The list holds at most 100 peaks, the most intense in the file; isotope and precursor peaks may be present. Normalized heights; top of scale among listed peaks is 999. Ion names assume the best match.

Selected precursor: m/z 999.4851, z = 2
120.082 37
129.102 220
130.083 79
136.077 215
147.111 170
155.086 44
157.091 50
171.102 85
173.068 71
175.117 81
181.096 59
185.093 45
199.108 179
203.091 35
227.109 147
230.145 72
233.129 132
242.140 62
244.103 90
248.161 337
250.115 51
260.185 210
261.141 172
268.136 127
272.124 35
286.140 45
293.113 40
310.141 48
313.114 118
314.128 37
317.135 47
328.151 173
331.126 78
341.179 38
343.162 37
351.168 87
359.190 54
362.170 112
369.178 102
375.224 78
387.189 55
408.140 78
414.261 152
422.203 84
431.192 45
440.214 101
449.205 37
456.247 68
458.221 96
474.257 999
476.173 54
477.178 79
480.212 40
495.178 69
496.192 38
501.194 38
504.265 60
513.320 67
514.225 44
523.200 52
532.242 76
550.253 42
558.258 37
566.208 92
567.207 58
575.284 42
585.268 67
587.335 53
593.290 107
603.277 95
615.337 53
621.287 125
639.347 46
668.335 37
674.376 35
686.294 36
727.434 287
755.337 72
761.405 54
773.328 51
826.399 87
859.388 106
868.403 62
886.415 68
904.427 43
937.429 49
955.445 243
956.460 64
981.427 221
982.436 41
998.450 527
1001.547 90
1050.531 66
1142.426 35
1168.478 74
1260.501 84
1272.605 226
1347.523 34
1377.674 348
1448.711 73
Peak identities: y1-H2O (129.102) | imm(Y) (136.077) | y1 (147.111) | a2 (233.129) | y2 (248.161) | internal-PTS (286.140) | internal-PTE-H2O (310.141) | internal-PTE (328.151) | y3-H2O (359.190) | b3 (362.170) | internal-PTST (387.189) | b4-H2O (431.192) | b4 (449.205) | y4-H2O (456.247) | y4 (474.257) | b5-H2O (532.242) | b5 (550.253) | y5 (587.335) | a6 (593.290) | b6-H2O (603.277) | b6 (621.287) | y6 (674.376) | y7 (761.405) | y10 (1050.531) | y13 (1377.674) | y14 (1448.711)
Putative IDs:
- YPTSTAPTESTTSSIPETK - very high
Modifications: none
Calculated mass: 1996.9477 Da
Precursor error: +4.0 ppm
Share of listed intensity explained: 37%
Backbone bonds with an ion: 11 of 18
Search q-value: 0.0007
Organism: Solanum tuberosum
Precursor neutral mass: 1996.956 Da

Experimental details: This sample is of Solanum tuberosum origin. The study compares tuber proteomes of potato cultivars and diploid Solanum hybrid clones that are highly resistant or susceptible to the soft-rot bacterium Dickeya solani. Tubers were wounded and inoculated with bacteria, mock-inoculated with water, or left intact, and sampled 8 hours later for label-free proteomics. Recorded for this sample: material: tuber tissue. Protease used: trypsin. Note that the instrument was Q Exactive.